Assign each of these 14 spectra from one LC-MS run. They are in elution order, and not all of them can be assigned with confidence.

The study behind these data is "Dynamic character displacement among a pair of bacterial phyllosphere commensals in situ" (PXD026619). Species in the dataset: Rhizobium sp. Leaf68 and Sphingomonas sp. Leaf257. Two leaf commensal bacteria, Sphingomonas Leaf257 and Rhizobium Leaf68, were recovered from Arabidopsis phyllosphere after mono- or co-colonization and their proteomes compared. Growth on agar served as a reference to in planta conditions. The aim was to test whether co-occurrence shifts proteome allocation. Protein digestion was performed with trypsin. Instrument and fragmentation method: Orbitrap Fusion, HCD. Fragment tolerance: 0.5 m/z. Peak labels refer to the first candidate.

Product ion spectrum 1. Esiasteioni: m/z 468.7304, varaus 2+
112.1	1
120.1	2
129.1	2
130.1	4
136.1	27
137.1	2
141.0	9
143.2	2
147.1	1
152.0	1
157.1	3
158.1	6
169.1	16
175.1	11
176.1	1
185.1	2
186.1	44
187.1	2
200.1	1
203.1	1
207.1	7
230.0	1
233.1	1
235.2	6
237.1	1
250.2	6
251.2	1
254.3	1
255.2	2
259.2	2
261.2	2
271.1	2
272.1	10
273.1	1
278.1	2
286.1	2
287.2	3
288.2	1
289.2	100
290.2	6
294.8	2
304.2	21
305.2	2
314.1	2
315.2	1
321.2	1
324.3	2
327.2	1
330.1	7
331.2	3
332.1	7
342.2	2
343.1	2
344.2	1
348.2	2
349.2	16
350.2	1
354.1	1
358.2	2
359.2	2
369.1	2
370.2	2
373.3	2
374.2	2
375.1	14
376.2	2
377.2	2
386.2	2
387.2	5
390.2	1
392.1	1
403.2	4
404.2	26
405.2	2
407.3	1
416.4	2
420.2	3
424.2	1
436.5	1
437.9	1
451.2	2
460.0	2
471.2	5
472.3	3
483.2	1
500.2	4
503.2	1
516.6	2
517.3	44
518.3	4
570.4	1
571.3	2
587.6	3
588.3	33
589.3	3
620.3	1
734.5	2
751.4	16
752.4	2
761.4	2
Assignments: {"136.1": "imm Y", "157.1": "y1-18", "169.1": "b2-17", "175.1": "y1", "186.1": "b2", "272.1": "y2-17", "289.2": "y2", "332.1": "b3-17", "349.2": "b3", "350.2": "b3 13C", "387.2": "y3-17", "403.2": "b4-17", "404.2": "y3", "405.2": "y3 13C", "420.2": "b4", "500.2": "y4-17", "517.3": "y4", "518.3": "y4 13C", "571.3": "y5-17", "588.3": "y5", "589.3": "y5 13C", "751.4": "y6", "752.4": "y6 13C"}
What it could be:
#1 ANYALN(deam)NR (0.85)
#2 ANYALNN(deam)R (0.15)
Localization is not certain.
Intensity explained: 66%
Backbone bonds with an ion: 6 of 7
From protein: OmpA family protein (N4G62_03365, A0ABU5LM94)
Residues: 150-157

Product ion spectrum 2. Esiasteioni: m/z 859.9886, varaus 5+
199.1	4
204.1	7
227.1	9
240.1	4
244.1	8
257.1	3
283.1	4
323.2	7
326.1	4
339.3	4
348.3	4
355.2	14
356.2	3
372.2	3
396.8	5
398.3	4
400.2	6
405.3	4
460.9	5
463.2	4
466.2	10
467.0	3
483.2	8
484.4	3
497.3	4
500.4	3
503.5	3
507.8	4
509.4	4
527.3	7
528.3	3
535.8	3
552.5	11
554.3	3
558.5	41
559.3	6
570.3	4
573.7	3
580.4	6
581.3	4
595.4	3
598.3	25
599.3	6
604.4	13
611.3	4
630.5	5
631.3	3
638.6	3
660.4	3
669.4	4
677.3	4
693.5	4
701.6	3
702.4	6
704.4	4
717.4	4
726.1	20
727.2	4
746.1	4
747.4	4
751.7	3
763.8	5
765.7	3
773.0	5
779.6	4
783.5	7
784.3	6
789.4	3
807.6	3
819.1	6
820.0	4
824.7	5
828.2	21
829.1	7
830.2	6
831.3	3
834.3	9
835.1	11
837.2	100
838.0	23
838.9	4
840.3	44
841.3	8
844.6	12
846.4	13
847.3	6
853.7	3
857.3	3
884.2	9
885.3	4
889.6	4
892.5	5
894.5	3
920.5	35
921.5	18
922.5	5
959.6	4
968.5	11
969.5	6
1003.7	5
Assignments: {"204.1": "y2", "227.1": "b2-17", "244.1": "b2", "372.2": "a3", "398.3": "y4", "400.2": "b3", "598.3": "b5", "599.3": "b5 13C", "604.4": "y11^2", "660.4": "y6", "677.3": "b6-18", "747.4": "y7", "837.2": "y15^2", "840.3": "y23^3", "920.5": "b8", "921.5": "b8 13C"}
What it could be:
#1 NERPTPPQPEQQQDMPGQTEAM(ox)DPRPDHGEHSYVGHGK at M+2 (0.55)
#2 NERPTPPQPEQQQDM(ox)PGQTEAMDPRPDHGEHSYVGHGK at M+2 (0.40)
Localization is not certain.
From protein: SDR family oxidoreductase (N4G62_11015, A0ABU5LRJ6)
Residues: 2-39

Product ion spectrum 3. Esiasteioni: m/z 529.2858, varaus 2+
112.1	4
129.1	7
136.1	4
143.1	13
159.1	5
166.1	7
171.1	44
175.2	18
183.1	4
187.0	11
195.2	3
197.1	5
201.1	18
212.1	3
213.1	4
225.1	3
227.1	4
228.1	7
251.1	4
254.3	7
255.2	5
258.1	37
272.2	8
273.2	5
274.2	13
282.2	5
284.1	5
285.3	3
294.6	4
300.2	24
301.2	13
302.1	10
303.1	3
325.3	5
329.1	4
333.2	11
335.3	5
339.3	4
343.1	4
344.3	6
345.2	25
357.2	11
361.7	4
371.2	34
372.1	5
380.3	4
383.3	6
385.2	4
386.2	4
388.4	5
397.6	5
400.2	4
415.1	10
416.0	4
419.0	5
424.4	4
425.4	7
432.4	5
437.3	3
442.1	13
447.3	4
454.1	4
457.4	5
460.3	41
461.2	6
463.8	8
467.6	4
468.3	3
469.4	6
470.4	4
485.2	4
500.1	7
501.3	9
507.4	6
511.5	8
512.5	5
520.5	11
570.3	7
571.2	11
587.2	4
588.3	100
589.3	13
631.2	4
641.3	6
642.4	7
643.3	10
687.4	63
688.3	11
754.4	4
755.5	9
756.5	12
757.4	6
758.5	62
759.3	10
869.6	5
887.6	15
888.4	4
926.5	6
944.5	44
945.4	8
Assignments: {"143.1": "a2", "171.1": "b2", "175.2": "y1", "272.2": "a3", "274.2": "y2", "282.2": "b3-18", "300.2": "b3", "345.2": "y3", "371.2": "b4", "372.1": "b4 13C", "460.3": "y4", "461.2": "y4 13C", "520.5": "precursor-18^2", "571.2": "y5-17", "588.3": "y5", "589.3": "y5 13C", "687.4": "y6", "688.3": "y6 13C", "758.5": "y7", "887.6": "y8", "888.4": "y8 13C", "926.5": "y9-18", "944.5": "y9", "945.4": "y9 13C"}
What it could be:
#1 LGEAVQN(deam)AVR (0.98)
Intensity explained: 55%
Backbone bonds with an ion: 9 of 9

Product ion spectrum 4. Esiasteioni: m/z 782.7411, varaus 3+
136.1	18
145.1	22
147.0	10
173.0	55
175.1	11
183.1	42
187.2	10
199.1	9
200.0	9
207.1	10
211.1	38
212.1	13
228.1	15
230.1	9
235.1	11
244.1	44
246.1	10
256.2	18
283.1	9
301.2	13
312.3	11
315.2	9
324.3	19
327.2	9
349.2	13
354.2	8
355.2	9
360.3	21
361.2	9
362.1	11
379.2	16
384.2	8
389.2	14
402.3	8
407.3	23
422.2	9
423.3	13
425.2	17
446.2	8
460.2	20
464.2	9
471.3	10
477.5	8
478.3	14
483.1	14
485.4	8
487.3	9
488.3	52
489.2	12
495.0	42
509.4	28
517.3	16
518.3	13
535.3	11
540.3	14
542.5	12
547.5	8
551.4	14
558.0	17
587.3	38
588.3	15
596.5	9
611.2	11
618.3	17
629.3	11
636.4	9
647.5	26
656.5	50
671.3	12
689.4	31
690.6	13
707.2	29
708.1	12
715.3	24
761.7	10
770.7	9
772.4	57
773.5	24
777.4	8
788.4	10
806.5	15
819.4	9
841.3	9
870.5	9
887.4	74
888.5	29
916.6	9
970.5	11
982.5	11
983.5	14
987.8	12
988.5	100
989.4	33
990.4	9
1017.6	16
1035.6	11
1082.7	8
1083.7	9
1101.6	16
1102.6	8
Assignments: {"136.1": "imm Y", "173.0": "b2", "175.1": "y1", "228.1": "y2-18", "244.1": "b3", "246.1": "y2", "354.2": "b8^2", "360.3": "y3", "379.2": "a4", "389.2": "b4-18", "407.3": "b4", "460.2": "b5-18", "471.3": "y4-17", "478.3": "b5", "488.3": "y4", "489.2": "y4 13C", "495.0": "y9^2", "517.3": "b6-18", "535.3": "b6", "587.3": "y5", "588.3": "y5 13C", "618.3": "b7-18", "636.4": "b7", "656.5": "y12^2", "689.4": "b8-18", "690.6": "b8-18 13C", "715.3": "y6", "772.4": "y7", "773.5": "y7 13C", "887.4": "y8", "888.5": "y8 13C", "970.5": "y19^2 or y9-18", "988.5": "y9", "989.4": "y9 13C", "1035.6": "b11", "1101.6": "y10", "1102.6": "y10 13C"}
What it could be:
#1 TAAYAGTAVQTPILTN(deam)GQVQNAR (0.98)
Intensity explained: 55%
Backbone bonds with an ion: 18 of 22

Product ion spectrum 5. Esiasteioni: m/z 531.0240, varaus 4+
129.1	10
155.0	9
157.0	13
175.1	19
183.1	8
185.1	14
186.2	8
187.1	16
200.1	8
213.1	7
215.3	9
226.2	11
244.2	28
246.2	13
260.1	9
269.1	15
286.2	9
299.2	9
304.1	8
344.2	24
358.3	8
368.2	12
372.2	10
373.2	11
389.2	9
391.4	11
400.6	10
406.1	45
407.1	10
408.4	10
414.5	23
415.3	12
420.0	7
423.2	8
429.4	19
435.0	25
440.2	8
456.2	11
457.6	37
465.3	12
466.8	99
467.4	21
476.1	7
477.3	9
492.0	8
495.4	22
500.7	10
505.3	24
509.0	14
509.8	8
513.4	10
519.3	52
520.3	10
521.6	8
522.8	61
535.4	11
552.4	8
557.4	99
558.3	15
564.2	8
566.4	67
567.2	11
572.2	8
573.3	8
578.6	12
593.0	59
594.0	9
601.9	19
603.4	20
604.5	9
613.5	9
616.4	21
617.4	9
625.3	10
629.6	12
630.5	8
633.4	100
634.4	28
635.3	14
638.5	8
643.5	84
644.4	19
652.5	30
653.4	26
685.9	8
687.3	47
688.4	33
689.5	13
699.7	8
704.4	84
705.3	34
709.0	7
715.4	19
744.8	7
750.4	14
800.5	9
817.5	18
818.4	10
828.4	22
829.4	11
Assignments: {"175.1": "y1", "246.2": "y2", "269.1": "b2", "358.3": "b6^2", "368.2": "b3", "389.2": "y3-17", "406.1": "y3", "407.1": "y3 13C", "465.3": "b8^2", "495.4": "y9^2", "505.3": "b4", "519.3": "y4", "520.3": "y4 13C", "522.8": "b9^2", "557.4": "b10-18^2", "566.4": "b10^2", "593.0": "b11-18^2", "601.9": "b11^2", "633.4": "y5", "634.4": "y5 13C", "652.5": "b12^2", "704.4": "y6", "705.3": "y6 13C", "709.0": "b13^2", "715.4": "b6", "800.5": "y7-17 or a7", "817.5": "y7", "818.4": "y7 13C", "828.4": "b7", "829.4": "b7 13C"}
What it could be:
#1 MHVHPLITDSATLANLC(cam)AR at M+1 (0.99)
Intensity explained: 47%
Backbone bonds with an ion: 16 of 18
From protein: Ribonuclease D (rnd, A0ABU5LL19)
Residues: 1-19

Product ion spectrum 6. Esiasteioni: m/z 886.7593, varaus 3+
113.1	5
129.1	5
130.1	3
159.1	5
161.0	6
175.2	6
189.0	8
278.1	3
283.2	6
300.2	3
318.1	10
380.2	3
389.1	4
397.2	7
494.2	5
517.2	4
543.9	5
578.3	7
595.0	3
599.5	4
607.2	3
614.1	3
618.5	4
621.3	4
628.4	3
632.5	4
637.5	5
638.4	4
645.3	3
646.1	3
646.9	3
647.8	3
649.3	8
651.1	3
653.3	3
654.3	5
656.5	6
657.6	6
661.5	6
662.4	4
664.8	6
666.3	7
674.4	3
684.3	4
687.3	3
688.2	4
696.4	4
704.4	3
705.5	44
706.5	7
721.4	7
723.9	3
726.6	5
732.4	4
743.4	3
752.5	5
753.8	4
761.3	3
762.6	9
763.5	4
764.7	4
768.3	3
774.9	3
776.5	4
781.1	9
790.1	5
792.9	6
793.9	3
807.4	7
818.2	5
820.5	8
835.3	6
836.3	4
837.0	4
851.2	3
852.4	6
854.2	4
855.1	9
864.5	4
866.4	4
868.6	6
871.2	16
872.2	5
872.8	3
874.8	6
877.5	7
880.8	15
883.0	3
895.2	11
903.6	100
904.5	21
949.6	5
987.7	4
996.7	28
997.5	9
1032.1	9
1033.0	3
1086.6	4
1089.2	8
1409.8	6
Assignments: {"159.1": "imm W", "175.2": "y1", "189.0": "b2", "318.1": "b3", "494.2": "y4", "666.3": "b6", "704.4": "y6-17", "705.5": "y12^2", "721.4": "y6", "762.6": "y13^2", "781.1": "y20^3", "820.5": "y7", "852.4": "b7", "855.1": "y15^2 or b15^2", "880.8": "precursor-18^3", "895.2": "y16-17^2", "903.6": "y16^2", "996.7": "y17^2", "1032.1": "y18^2", "1086.6": "y9", "1089.2": "y19^2", "1409.8": "y12"}
What it could be:
#1 GMEYNAWPGKNPPEHEVNLAFTR at M+1 (0.99)
Intensity explained: 46%
Backbone bonds with an ion: 13 of 22

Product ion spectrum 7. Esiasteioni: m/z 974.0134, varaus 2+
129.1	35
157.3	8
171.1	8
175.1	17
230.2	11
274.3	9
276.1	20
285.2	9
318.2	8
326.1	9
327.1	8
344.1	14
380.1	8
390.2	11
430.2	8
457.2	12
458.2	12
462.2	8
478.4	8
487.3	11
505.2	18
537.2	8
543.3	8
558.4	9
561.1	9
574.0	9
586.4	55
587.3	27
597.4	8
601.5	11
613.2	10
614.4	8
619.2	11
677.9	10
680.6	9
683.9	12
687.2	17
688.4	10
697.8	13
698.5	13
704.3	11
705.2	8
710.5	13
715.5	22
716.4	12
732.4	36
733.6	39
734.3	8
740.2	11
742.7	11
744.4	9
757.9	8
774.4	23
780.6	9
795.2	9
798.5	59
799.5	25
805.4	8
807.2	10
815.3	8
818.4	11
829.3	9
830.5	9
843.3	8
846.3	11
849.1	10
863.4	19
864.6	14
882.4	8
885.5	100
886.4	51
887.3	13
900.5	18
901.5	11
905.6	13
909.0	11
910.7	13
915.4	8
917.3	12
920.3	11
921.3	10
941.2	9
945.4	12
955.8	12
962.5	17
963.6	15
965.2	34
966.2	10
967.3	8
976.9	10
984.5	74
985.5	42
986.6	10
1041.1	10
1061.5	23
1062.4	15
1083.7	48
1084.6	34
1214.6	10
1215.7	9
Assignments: {"175.1": "y1", "274.3": "y2", "276.1": "b2", "390.2": "b3", "430.2": "y4", "487.3": "y5", "505.2": "b4", "586.4": "y6", "587.3": "y6 13C", "619.2": "b5", "732.4": "b6", "798.5": "y8", "799.5": "y8 13C", "846.3": "b7-17", "863.4": "b7", "885.5": "y9", "886.4": "y9 13C", "945.4": "b8-17", "962.5": "b8", "984.5": "y10", "985.5": "y10 13C", "1061.5": "b9", "1062.4": "b9 13C", "1083.7": "y11", "1084.6": "y11 13C", "1214.6": "y12", "1215.7": "y12 13C"}
What it could be:
#1 FKNDNLMVVSPDVGGVVR at M+1 (0.99)
Intensity explained: 47%
Backbone bonds with an ion: 14 of 17
From protein: Ribose-phosphate pyrophosphokinase (prs, A0A147IWS1)
Residues: 156-173

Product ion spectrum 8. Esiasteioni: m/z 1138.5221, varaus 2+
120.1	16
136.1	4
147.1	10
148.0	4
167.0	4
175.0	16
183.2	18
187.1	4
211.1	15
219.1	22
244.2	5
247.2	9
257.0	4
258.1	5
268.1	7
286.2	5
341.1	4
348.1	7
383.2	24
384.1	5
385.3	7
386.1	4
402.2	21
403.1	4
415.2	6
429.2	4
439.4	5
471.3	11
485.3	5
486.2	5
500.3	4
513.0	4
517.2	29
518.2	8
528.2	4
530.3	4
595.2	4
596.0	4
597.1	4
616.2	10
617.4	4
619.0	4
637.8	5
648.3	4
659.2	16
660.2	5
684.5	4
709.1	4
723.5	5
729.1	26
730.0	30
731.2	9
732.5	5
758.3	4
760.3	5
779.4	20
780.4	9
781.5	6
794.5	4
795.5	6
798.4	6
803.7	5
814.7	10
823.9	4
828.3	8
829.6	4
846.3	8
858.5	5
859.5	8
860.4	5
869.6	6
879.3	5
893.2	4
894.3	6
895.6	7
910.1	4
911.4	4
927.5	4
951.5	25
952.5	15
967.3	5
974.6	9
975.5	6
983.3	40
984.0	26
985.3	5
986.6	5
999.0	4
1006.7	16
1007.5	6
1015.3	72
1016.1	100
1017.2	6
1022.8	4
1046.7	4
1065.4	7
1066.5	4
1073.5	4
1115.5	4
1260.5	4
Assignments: {"136.1": "imm Y", "175.0": "y1", "219.1": "a2", "247.2": "b2", "402.2": "y3", "403.1": "y3 13C", "429.2": "a4", "517.2": "y4", "518.2": "y4 13C", "616.2": "y5", "617.4": "y5 13C", "758.3": "b7-18", "779.4": "y6", "780.4": "y6 13C", "814.7": "y14-18^2", "894.3": "y7", "951.5": "y8", "952.5": "y8 13C", "1015.3": "y18^2"}
What it could be:
#1 FVPLGDM(ox)EAQGYGDYVDQVR at M+1 (0.99)
Intensity explained: 30%
Backbone bonds with an ion: 8 of 19
From protein: Peptide methionine sulfoxide reductase MsrB (msrB, A0ABU5LR71)
Residues: 133-152

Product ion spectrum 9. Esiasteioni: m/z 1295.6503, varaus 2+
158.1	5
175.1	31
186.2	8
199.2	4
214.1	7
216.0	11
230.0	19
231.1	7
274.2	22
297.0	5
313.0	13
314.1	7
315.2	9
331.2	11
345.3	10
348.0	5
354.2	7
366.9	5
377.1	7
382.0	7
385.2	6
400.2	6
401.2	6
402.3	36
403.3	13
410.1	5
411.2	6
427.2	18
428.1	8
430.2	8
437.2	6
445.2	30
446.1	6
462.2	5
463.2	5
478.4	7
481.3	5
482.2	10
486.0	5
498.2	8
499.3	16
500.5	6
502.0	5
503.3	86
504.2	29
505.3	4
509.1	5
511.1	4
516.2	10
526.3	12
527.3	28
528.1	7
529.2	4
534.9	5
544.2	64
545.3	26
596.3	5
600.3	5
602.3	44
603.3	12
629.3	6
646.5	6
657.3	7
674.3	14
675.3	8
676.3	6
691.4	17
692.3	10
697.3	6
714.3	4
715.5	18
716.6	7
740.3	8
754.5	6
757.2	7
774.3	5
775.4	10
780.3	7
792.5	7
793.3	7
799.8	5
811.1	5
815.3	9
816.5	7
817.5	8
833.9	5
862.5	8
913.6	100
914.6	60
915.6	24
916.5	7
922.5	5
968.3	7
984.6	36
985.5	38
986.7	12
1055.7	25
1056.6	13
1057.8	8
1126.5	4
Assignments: {"158.1": "y1-17", "175.1": "y1", "230.0": "b2", "274.2": "y2", "313.0": "b3-18", "331.2": "b3", "345.3": "y3", "402.3": "y4", "403.3": "y4 13C", "427.2": "b4-18", "445.2": "b4", "446.1": "b4 13C", "503.3": "y5", "504.2": "y5 13C", "516.2": "a5", "526.3": "b5-18", "527.3": "b5-17", "528.1": "b5-17 13C", "544.2": "b5", "545.3": "b5 13C", "602.3": "y6", "603.3": "y6 13C", "674.3": "b6-17", "675.3": "b6-17 13C", "691.4": "b6", "692.3": "b6 13C", "715.5": "y7", "716.6": "y7 13C", "774.3": "b7-18", "775.4": "b7-17", "792.5": "b7", "816.5": "y8", "862.5": "b8-17", "913.6": "y9", "914.6": "y9 13C", "984.6": "y10", "1055.7": "y11", "1056.6": "y11 13C"}
What it could be:
#1 NDTNVFTSTGGTGPNAAAPTLVTGAVR at M+1 (0.98)
Intensity explained: 66%
Backbone bonds with an ion: 17 of 26
From protein: TonB-dependent receptor (NS258_10910, A0A147J7Z4)
Residues: 262-288

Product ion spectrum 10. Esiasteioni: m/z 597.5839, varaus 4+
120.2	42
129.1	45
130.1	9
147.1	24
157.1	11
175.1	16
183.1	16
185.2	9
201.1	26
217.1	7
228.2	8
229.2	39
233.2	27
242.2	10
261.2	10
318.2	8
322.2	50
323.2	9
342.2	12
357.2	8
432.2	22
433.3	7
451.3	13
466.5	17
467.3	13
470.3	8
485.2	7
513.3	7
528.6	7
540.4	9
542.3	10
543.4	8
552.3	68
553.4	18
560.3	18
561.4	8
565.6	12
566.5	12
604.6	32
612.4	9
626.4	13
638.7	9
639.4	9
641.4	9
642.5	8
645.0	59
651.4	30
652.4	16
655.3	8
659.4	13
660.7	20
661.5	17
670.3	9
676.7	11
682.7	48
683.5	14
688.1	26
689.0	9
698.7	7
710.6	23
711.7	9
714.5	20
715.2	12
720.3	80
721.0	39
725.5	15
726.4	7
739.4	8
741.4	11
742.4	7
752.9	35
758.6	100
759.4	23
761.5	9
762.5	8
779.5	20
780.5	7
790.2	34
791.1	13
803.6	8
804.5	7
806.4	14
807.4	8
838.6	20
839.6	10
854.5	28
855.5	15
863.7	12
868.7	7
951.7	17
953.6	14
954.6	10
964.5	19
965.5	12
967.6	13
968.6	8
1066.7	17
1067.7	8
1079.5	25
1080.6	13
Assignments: {"120.2": "imm F", "175.1": "y1", "229.2": "b2", "322.2": "y2", "342.2": "b3", "451.3": "y3", "540.4": "y9^2", "552.3": "y4", "553.4": "y4 13C", "604.6": "y10^2", "645.0": "y17^3", "651.4": "y5", "652.4": "y5 13C", "682.7": "y18^3", "710.6": "y12^2", "720.3": "y19^3", "758.6": "y20^3", "779.5": "y6", "780.5": "y6 13C", "854.5": "b8", "855.5": "b8 13C", "868.7": "b16^2", "964.5": "y8", "965.5": "y8 13C", "967.6": "b9", "1066.7": "b10", "1067.7": "b10 13C", "1079.5": "y9", "1080.6": "y9 13C"}
What it could be:
#1 IDLIGRDAIVLKDGQQVTEFR at M+1 (0.99)
Intensity explained: 47%
Backbone bonds with an ion: 16 of 20

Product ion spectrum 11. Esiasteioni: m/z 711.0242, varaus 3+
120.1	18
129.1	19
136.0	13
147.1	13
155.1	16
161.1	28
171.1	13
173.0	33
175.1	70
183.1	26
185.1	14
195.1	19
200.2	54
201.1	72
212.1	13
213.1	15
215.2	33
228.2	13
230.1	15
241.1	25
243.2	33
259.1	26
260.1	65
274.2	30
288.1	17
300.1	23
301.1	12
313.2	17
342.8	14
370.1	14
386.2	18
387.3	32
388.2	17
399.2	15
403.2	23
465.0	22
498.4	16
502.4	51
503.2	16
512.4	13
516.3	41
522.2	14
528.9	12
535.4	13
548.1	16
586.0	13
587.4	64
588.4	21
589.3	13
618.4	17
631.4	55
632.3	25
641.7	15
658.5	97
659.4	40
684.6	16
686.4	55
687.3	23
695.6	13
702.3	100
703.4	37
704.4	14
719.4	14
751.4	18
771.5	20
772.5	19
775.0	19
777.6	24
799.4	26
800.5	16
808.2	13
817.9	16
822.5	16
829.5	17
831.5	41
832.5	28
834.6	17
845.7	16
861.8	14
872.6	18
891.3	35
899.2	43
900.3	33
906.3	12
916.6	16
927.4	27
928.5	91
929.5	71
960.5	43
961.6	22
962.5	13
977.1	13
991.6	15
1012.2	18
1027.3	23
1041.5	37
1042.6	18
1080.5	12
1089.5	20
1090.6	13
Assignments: {"175.1": "y1", "213.1": "b2", "274.2": "y2", "387.3": "y3", "465.0": "b8^2", "502.4": "y4", "503.2": "y4 13C", "586.0": "b10^2", "631.4": "y5", "632.3": "y5 13C", "686.4": "b6", "687.3": "b6 13C", "702.3": "y6", "703.4": "y6 13C", "771.5": "a7 or y13-18^2", "799.4": "b7", "800.5": "b7 13C", "831.5": "y7", "832.5": "y7 13C", "872.6": "b15^2 or y15-18^2", "928.5": "b8", "960.5": "y8", "961.6": "y8 13C", "1041.5": "b9", "1042.6": "b9 13C", "1089.5": "y9", "1090.6": "y9 13C"}
What it could be:
#1 VLRDSDIEIEEEAEDLVR at M+1 (0.99)
Intensity explained: 35%
Backbone bonds with an ion: 13 of 17
From protein: Polyphosphate kinase (ppk, A0ABU5LLJ1)
Residues: 241-258

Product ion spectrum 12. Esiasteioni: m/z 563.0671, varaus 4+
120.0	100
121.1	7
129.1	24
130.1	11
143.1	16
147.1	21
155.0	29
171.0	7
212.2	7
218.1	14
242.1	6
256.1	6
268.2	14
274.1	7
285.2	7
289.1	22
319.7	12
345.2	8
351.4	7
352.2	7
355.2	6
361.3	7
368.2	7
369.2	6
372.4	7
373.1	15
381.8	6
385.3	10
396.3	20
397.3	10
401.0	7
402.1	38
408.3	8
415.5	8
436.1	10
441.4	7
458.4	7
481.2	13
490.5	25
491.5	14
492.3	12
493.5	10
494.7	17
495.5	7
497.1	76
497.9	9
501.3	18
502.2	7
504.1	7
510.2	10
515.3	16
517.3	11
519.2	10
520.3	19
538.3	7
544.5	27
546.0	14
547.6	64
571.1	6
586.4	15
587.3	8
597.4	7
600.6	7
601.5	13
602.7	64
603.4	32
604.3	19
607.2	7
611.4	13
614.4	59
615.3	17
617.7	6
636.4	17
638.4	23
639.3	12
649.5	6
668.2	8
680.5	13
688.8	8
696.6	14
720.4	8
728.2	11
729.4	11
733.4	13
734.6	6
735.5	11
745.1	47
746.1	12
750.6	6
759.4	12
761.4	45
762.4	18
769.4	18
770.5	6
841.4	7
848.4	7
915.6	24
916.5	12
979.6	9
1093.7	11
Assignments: {"120.0": "imm F", "129.1": "y1-18", "147.1": "y1", "218.1": "y2", "242.1": "b2", "289.1": "y3", "319.7": "y6^2", "385.3": "y4-17 or y7^2", "402.1": "y4", "458.4": "b9^2", "490.5": "y9^2", "497.1": "y15^3", "501.3": "y5", "502.2": "y5 13C", "515.3": "b5", "547.6": "y11^2", "602.7": "y18^3", "611.4": "y12^2", "614.4": "b6", "615.3": "b6 13C", "638.4": "y6", "639.3": "y6 13C", "696.6": "y14^2", "733.4": "a7", "745.1": "y15^2", "761.4": "b7", "762.4": "b7 13C", "769.4": "y7", "770.5": "y7 13C", "841.4": "b8-17", "915.6": "b9 or b18-18^2", "979.6": "y9", "1093.7": "y11"}
What it could be:
#1 KIN(deam)SAVFPGLQGGPLMHVIAAK (0.95)
Intensity explained: 55%
Backbone bonds with an ion: 17 of 21

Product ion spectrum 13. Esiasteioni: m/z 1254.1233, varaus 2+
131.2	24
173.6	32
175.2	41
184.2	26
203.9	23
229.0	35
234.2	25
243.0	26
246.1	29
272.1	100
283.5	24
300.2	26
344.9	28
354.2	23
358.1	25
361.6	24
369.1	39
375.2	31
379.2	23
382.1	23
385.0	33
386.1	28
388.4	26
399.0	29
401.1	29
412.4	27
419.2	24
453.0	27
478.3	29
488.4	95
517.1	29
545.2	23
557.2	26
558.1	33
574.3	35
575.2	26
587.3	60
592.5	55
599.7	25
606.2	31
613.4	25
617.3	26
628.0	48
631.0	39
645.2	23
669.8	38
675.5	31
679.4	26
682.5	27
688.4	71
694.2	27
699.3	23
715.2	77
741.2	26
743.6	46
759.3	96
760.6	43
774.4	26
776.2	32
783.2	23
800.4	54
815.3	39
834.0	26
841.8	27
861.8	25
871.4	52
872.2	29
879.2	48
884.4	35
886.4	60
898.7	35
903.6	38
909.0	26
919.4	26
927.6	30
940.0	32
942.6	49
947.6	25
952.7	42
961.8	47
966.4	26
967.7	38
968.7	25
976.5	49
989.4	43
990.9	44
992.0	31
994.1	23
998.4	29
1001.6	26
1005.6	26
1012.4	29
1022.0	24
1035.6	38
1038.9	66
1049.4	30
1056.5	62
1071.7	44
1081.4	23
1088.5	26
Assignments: {"246.1": "y2", "358.1": "b4", "375.2": "y3", "488.4": "y4", "574.3": "b6-18", "587.3": "y5", "688.4": "y6", "759.3": "y7 or b8-17", "776.2": "b8", "1005.6": "b10"}
What it could be:
#1 DGGQYALATQC(cam)IGGGQGIATVLERA at M+1 (0.99)
Intensity explained: 14%
Backbone bonds with an ion: 8 of 24

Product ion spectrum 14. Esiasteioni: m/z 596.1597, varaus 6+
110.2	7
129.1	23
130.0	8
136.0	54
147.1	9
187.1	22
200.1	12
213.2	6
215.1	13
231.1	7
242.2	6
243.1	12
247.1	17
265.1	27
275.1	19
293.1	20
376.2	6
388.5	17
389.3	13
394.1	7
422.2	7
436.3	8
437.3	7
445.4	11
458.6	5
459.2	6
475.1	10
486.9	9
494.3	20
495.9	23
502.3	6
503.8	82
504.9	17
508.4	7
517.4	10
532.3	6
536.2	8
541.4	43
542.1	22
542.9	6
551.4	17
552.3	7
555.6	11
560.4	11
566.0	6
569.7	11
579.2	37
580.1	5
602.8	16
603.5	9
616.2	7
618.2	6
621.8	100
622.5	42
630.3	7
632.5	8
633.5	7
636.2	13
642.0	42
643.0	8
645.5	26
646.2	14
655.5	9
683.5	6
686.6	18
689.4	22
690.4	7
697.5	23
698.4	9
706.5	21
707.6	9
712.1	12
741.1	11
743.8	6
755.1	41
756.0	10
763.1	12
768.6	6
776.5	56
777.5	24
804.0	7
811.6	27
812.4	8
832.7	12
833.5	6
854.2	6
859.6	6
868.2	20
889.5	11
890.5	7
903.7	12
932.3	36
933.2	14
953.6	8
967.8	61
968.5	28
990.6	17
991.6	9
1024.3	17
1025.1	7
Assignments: {"110.2": "imm H", "136.0": "imm Y", "147.1": "y1", "200.1": "b2", "275.1": "y2", "436.3": "b4", "445.4": "y8^2", "495.9": "y9^2", "508.4": "b9^2", "517.4": "y4", "532.3": "b5-17", "560.4": "y10^2", "566.0": "b10^2", "621.8": "b17^3", "642.0": "y11^2", "686.6": "b12^2", "689.4": "y6", "690.4": "y6 13C", "706.5": "y12^2", "755.1": "b13^2", "763.1": "y13^2", "776.5": "y7", "777.5": "y7 13C", "811.6": "b14^2", "868.2": "b15^2", "889.5": "y8", "890.5": "y8 13C", "903.7": "b16^2", "932.3": "b17^2", "967.8": "b18^2", "990.6": "y9", "991.6": "y9 13C", "1024.3": "b19^2"}
What it could be:
#1 AKHVLTEHVDQLHLLAGALLEYETLSGDEIKK at M+1 (0.99)
Intensity explained: 45%
Backbone bonds with an ion: 22 of 31
From protein: ATP-dependent zinc metalloprotease FtsH (ftsH, A0ABU5LUE0)
Residues: 580-611